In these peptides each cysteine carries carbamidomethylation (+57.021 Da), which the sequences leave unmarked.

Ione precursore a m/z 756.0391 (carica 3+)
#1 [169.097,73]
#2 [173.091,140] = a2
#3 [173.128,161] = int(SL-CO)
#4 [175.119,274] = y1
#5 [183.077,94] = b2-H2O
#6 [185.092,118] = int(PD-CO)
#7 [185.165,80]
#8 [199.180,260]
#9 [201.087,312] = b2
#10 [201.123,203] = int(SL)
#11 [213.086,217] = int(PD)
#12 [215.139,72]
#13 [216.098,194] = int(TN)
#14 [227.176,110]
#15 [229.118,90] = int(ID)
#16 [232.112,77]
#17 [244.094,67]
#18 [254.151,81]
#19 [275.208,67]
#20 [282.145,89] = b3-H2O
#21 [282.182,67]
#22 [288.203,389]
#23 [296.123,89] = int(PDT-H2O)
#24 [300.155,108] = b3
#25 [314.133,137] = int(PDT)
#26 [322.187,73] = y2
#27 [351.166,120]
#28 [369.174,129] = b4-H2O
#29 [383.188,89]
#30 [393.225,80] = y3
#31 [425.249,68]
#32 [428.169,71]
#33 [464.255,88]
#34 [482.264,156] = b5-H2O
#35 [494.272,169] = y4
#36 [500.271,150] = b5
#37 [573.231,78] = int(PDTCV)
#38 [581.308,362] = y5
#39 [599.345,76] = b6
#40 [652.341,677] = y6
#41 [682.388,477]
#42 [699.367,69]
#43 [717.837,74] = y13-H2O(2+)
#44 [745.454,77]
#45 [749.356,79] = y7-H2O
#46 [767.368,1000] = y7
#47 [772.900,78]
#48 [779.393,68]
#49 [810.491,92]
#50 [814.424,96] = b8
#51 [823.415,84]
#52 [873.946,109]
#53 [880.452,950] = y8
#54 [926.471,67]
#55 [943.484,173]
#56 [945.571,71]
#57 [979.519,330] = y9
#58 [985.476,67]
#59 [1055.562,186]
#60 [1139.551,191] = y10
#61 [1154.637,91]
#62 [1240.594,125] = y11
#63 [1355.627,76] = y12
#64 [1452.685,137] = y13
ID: EAVSLVTNPDTCVIDASTAFR 99%
Modifications: only the fixed ones; Formula: C96H156N26O35S; Precursor mass error: +0.3 ppm; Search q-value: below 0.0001; Protein's organism: Cupriavidus metallidurans; Precursor neutral mass: 2265.095 Da; Order taken from the database: E1-A2, S4-L5, T7-N8

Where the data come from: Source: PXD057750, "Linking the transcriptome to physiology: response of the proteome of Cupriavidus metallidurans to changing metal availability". Sample origin: Cupriavidus metallidurans CH34. Sample details: medium: Tris-buffered mineral salt medium with sodium gluconate. Protease used: trypsin. Note that the data were acquired on Orbitrap Exploris 480 with HCD fragmentation.